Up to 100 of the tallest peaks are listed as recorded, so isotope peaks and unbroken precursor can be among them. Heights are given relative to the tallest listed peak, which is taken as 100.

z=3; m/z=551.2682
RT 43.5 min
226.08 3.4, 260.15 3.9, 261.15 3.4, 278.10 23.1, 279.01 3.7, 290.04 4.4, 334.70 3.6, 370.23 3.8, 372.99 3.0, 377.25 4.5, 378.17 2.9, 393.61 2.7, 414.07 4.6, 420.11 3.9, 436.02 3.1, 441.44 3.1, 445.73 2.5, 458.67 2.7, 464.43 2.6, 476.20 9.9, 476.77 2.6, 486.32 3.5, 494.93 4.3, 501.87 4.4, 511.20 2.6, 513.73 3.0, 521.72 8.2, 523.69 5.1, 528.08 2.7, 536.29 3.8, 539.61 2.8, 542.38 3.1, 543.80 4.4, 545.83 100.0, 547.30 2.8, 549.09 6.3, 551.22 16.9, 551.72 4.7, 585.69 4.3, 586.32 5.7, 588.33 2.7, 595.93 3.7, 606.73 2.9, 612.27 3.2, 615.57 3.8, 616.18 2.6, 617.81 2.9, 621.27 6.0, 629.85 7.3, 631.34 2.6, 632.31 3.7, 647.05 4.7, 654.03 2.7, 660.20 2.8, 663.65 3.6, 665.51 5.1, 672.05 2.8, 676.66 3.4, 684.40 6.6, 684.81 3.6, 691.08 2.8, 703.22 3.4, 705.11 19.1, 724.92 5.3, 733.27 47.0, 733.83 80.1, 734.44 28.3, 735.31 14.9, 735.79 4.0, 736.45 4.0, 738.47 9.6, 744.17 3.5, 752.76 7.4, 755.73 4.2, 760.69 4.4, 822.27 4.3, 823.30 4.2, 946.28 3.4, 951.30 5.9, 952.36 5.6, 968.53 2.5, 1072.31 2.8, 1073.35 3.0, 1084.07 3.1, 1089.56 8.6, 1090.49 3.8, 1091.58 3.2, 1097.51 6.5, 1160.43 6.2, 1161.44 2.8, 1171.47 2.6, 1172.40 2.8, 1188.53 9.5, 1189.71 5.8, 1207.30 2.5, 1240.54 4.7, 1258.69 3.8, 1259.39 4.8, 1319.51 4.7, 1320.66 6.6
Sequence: WGGVRPGEEYGSVMK
How sure: confident, 99%
Close rivals: nothing close
Mods: none
Chemical formula: C73H110N20O22S
Monoisotopic mass: 1650.7824 Da
Intensity explained: 23%
Cleavages seen: 6 of 14
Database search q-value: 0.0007
Matched peaks:
278.10  y_2
377.25  y_3
476.20  b_9-NH3 2+ or b_9-H2O 2+
684.40  y_6
705.11  y_13 2+
733.83  y_14 2+
968.53  b_9
1188.53  b_11
1189.71  b_11 M+1

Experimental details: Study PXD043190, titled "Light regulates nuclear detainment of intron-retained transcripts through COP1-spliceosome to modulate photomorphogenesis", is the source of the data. The biological source of the sample is Arabidopsis thaliana. The proteins underwent trypsin digestion. For these measurements the instrument was Orbitrap Fusion and fragmentation was done by HCD. Fragment m/z values are accurate only to about 0.5.